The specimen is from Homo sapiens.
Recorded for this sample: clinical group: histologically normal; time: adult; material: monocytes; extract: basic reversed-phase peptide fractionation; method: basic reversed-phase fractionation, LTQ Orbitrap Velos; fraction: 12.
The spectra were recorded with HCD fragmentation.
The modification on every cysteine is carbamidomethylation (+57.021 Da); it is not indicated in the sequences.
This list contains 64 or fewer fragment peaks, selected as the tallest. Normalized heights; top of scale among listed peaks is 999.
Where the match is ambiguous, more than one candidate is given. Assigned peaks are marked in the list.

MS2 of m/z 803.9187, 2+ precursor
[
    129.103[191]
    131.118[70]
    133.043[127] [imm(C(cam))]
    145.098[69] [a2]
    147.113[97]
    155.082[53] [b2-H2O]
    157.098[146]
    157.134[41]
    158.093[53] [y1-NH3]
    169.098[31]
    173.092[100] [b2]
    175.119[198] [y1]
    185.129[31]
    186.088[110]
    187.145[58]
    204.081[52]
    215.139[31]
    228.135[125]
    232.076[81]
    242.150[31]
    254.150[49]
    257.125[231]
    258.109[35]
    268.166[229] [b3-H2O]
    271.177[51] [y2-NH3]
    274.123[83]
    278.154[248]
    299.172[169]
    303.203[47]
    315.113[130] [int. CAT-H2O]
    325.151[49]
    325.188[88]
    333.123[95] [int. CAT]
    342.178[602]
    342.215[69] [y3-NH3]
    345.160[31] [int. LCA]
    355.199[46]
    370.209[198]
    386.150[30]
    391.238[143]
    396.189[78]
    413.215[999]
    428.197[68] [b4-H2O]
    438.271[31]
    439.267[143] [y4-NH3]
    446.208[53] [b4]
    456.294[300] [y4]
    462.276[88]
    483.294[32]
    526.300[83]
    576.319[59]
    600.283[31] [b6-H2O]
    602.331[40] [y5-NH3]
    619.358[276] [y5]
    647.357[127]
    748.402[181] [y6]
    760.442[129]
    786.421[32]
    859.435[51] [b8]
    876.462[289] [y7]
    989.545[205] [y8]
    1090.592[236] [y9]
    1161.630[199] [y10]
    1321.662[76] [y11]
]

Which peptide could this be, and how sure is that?
ATLCATLQEYPAIR
Match confidence: very high
Other candidates: -